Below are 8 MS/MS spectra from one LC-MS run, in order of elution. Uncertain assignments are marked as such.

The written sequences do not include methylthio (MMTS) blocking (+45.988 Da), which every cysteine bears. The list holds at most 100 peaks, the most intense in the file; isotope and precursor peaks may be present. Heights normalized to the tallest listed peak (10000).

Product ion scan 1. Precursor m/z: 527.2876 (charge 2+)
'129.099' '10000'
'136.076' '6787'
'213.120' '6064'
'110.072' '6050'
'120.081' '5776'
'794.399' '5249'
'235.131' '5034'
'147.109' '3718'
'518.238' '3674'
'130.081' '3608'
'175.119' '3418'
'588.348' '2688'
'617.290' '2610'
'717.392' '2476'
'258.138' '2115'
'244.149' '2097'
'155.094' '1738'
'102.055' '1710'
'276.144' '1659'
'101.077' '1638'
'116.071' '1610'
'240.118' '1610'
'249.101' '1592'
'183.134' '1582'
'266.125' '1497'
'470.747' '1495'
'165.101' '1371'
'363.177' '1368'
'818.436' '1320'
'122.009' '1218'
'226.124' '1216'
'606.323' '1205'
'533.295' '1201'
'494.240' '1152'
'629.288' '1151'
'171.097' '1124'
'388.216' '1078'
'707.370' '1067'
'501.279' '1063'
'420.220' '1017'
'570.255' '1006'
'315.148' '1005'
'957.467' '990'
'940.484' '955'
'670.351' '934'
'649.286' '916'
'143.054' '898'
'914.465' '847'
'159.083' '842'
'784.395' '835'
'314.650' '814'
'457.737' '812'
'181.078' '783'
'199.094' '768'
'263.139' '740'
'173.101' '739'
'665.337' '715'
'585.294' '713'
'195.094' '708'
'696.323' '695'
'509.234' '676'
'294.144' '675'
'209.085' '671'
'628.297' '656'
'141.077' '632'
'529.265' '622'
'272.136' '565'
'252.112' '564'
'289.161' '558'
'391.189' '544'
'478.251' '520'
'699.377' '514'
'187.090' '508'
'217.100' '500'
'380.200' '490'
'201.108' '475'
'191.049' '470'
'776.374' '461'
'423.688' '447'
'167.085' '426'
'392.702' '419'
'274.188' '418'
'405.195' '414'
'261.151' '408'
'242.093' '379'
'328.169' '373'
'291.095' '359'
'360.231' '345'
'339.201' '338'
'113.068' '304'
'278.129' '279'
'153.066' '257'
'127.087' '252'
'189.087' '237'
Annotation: {"533.295": "y5", "670.351": "y6", "784.395": "y7", "392.702": "y7(2+)", "940.484": "y9", "470.747": "y9(2+)", "665.337": "b7", "102.055": "immonium E", "110.072": "immonium H"}
Candidate: IGVNHGSIEK, medium, 65%
Measured neutral mass: 1052.561 Da

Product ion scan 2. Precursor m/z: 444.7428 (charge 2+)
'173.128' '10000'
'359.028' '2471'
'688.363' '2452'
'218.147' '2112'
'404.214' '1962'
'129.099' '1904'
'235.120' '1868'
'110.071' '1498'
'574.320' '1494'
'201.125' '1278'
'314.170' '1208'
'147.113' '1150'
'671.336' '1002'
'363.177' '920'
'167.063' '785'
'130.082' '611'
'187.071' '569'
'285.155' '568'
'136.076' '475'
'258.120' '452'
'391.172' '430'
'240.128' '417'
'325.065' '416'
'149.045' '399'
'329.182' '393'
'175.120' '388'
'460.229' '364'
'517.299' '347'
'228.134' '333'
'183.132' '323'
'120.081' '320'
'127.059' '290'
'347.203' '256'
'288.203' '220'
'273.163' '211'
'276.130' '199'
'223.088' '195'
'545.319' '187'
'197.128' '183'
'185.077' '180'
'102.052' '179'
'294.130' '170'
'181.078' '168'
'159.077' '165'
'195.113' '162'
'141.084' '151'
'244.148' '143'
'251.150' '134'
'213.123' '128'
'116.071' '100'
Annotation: {"147.113": "y1", "404.214": "y4", "517.299": "y5", "574.320": "y6", "688.363": "y7", "201.125": "b2", "671.336": "b7", "329.182": "y3-H2O", "173.128": "a2", "159.077": "internal GE-CO", "187.071": "internal GE", "228.134": "internal LN", "285.155": "internal LNG"}
Candidate: SLNGIGEAK, fairly high, 95%
Measured neutral mass: 887.471 Da; Residues the ladder does not order: S1-L2, G6-E7

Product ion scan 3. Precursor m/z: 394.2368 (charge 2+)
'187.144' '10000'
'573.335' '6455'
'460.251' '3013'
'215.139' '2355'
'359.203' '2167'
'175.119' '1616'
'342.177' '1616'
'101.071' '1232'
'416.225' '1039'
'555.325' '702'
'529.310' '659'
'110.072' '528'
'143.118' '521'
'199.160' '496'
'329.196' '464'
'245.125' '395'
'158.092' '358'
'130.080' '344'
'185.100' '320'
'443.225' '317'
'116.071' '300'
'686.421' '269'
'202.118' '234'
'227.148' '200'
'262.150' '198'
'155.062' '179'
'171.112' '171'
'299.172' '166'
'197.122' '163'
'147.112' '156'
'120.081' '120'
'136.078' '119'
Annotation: {"175.119": "y1", "262.150": "y2", "359.203": "y3", "460.251": "y4", "573.335": "y5", "686.421": "y6", "215.139": "b2", "158.092": "y1-NH3", "245.125": "y2-NH3", "342.177": "y3-NH3", "443.225": "y4-NH3", "555.325": "y5-H2O", "187.144": "a2"}
Candidate: TLITPSR, high, 98%
Measured neutral mass: 786.459 Da; Residues the ladder does not order: none

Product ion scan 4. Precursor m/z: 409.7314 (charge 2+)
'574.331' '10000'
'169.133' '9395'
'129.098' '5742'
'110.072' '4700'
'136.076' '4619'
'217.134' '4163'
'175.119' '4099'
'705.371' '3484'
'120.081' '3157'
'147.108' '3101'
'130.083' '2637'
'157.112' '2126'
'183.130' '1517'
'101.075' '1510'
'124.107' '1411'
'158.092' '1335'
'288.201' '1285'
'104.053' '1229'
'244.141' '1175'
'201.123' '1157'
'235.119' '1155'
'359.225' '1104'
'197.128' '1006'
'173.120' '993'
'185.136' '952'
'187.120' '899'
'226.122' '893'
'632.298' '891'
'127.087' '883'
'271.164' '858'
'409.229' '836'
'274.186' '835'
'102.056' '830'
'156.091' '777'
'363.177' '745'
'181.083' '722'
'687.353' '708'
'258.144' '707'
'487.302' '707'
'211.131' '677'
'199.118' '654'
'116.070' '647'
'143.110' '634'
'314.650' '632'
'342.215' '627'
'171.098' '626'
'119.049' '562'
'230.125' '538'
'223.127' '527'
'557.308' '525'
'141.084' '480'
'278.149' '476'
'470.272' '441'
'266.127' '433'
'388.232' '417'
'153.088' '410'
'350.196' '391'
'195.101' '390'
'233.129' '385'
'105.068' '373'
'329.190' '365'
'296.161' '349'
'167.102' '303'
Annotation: {"175.119": "y1", "288.201": "y2", "487.302": "y4", "574.331": "y5", "705.371": "y6", "158.092": "y1-NH3", "342.215": "y3-NH3", "470.272": "y4-NH3", "557.308": "y5-NH3", "217.134": "a2", "104.053": "immonium M"}
Candidate: LMSQALR, fairly high, 90%
From protein: Protein RecA (recA, A8FNY4); Residues: 169-175; Protein's organism: Campylobacter jejuni; Measured neutral mass: 817.448 Da; Residues the ladder does not order: Q4-A5

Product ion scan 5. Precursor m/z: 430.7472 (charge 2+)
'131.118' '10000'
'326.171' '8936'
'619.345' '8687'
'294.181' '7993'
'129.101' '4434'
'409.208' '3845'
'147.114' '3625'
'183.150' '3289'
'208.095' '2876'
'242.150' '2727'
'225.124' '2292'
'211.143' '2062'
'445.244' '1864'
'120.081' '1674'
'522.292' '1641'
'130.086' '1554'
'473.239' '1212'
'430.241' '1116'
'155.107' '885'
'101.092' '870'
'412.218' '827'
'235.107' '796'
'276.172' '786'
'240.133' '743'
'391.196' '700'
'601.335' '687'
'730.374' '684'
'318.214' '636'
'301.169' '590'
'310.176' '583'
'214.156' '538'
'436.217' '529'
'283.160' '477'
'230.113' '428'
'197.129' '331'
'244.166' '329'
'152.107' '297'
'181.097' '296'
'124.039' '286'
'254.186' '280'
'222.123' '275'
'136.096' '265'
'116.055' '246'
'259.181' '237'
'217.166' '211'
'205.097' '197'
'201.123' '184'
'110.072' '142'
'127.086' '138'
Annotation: {"147.114": "y1", "294.181": "y2", "409.208": "y3", "522.292": "y4", "619.345": "y5", "310.176": "y5(2+)", "242.150": "b2", "129.101": "y1-H2O", "130.086": "y1-NH3", "276.172": "y2-H2O", "391.196": "y3-H2O", "601.335": "y5-H2O", "301.169": "y5-H2O(2+)", "730.374": "y6-NH3", "225.124": "b2-NH3", "214.156": "a2", "183.150": "internal PL-CO", "211.143": "internal PL", "326.171": "internal PLD", "473.239": "internal PLDF", "120.081": "immonium F"}
Candidate: LQPLDFK, fairly high, 90%
From protein: Antithrombin-III (SERPINC1, P41361); Residues: 203-209; Protein's organism: Bos taurus; Measured neutral mass: 859.480 Da; Residues the ladder does not order: L1-Q2

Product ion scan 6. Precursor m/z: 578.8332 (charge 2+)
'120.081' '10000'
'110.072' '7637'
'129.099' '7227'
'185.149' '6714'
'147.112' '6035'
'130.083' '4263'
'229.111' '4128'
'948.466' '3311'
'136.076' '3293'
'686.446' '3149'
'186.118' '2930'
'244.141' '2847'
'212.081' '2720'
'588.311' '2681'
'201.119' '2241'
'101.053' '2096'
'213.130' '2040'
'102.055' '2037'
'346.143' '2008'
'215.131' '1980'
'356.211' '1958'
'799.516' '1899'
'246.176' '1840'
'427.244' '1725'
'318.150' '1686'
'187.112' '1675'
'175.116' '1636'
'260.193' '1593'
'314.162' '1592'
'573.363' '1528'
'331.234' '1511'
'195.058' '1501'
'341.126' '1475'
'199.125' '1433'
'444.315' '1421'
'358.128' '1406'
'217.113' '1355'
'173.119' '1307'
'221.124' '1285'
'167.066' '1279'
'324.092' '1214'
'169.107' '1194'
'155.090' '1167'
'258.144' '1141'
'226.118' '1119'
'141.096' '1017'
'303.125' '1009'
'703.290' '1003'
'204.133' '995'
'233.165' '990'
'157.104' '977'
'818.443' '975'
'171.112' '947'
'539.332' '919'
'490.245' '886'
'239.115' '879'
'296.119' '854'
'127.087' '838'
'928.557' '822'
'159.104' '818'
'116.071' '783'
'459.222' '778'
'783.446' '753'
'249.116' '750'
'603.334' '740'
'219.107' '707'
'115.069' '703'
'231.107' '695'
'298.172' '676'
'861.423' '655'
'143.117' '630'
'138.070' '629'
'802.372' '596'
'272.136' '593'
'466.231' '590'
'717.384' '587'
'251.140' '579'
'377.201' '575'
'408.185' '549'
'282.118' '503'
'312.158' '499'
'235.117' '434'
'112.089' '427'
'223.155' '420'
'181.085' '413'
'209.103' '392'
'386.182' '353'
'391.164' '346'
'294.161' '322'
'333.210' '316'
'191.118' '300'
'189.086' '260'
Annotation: {"147.112": "y1", "260.193": "y2", "331.234": "y3", "444.315": "y4", "573.363": "y5", "686.446": "y6", "799.516": "y7", "928.557": "y8", "358.128": "b3", "102.055": "immonium E"}
Candidate: NNEILELAIK, fairly high, 90%
Measured neutral mass: 1155.652 Da; Residues the ladder does not order: none

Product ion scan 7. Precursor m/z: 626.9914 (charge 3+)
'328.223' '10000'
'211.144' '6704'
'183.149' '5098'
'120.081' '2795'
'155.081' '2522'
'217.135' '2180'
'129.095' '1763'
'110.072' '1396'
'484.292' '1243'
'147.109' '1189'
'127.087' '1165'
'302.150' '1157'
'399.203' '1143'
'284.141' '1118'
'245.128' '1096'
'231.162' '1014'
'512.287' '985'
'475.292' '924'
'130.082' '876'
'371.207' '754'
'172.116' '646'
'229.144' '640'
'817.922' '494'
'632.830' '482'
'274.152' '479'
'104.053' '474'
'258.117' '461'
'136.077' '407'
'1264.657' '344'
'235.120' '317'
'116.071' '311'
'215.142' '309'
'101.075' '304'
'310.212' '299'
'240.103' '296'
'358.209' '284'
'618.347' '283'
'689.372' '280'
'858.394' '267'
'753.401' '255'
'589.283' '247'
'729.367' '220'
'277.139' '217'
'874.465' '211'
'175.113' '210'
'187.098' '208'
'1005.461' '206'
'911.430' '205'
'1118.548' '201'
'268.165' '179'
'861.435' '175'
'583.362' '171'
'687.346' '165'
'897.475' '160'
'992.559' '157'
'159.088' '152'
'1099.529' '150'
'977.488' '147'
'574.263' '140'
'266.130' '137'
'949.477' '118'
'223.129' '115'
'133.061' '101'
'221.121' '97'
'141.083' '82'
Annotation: {"1264.657": "y11", "632.830": "y11(2+)", "689.372": "y12(2+)", "753.401": "y13(2+)", "817.922": "y14(2+)", "874.465": "y15(2+)", "217.135": "a2", "104.053": "immonium M", "120.081": "immonium F"}
Candidate: MLEQIGSVDRVDEFIK, fairly high, 90%
Measured neutral mass: 1877.952 Da; Residues the ladder does not order: G6-K16

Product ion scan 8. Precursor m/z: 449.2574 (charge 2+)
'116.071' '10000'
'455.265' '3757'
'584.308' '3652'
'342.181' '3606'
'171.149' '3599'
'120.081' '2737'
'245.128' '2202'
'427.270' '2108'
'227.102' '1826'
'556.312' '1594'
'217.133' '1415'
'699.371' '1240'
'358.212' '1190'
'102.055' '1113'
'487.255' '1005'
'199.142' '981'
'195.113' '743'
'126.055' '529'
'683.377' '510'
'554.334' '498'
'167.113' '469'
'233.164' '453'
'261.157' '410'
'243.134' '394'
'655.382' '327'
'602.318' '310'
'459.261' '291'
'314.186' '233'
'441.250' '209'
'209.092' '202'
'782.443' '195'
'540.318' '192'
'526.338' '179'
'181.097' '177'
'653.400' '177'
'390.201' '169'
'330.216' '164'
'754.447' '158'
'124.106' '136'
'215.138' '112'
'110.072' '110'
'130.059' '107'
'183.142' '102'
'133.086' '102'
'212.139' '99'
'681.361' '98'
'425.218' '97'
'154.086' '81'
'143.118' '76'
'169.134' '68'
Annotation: {"441.250": "y3", "554.334": "y4", "683.377": "y5", "215.138": "b2", "102.055": "immonium E", "120.081": "immonium F"}
Candidate: TLEIFFK, low, 40%
Measured neutral mass: 896.500 Da

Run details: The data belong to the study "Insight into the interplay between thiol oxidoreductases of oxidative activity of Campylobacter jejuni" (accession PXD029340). organism=Campylobacter jejuni subsp. jejuni 81116. The study characterises the oxidative Dsb disulfide-bond system of Campylobacter jejuni, combining structural and biochemical work on two monomeric DsbA proteins. Comparative proteomics of periplasmic extracts compared wild-type cells with a double mutant lacking DsbA1 and C8J_1298, with three biological replicates each, to identify Dsb substrates. Experimental condition: strain: 81116; genome: CP000814; material: cells; extract: periplasmic proteins (osmotic shock, TCA precipitation); medium: BHI with 5% fetal bovine serum; time: 16-18 h; setting: microaerobic, 37 °C. Enzymatic digestion was performed using trypsin. Spectra from Q Exactive.